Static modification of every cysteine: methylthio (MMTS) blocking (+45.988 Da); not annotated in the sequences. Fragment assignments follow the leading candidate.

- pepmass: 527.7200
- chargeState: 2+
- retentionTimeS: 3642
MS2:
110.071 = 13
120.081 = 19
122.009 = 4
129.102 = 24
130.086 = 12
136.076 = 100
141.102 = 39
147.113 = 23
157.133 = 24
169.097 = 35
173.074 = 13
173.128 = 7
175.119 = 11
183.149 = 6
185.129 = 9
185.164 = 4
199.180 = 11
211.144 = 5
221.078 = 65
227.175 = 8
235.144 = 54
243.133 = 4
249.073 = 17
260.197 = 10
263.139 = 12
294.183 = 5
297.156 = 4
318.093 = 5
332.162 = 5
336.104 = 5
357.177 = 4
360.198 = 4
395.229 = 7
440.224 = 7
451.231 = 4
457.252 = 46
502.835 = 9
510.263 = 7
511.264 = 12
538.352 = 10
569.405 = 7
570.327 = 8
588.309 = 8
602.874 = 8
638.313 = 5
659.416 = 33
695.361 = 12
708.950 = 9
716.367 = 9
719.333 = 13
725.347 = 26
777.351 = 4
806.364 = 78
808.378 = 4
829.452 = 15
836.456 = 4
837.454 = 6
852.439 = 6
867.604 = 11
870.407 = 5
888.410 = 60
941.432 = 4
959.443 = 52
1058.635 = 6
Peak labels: 122.01 -> a1+; 175.12 -> y1+; 221.08 -> a2+; 249.07 -> b2+; 318.09 -> b3-H2O+; 336.10 -> b3+; 360.20 -> y3+; 440.22 -> y4-NH3+; 457.25 -> y4+; 719.33 -> y6+; 806.36 -> y7+; 888.41 -> y8-NH3+
Ranking:
  CVSCLPGQR - 0.99
Modifications: only the fixed ones | Calculated monoisotopic mass: 1053.4228 Da | Observed mass: 1053.425 Da | Stretches of unproven order: C1-V2, C4-L5, G7-Q8

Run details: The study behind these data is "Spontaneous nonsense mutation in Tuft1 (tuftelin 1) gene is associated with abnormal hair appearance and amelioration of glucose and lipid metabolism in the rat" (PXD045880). The sample was obtained from Rattus norvegicus. Recorded for this sample: strain: BXH6 recombinant inbred; material: liver; genotype: wild type. The sample was digested using trypsin. The mass spectrometer used was Orbitrap Exploris 480, with HCD as the fragmentation method.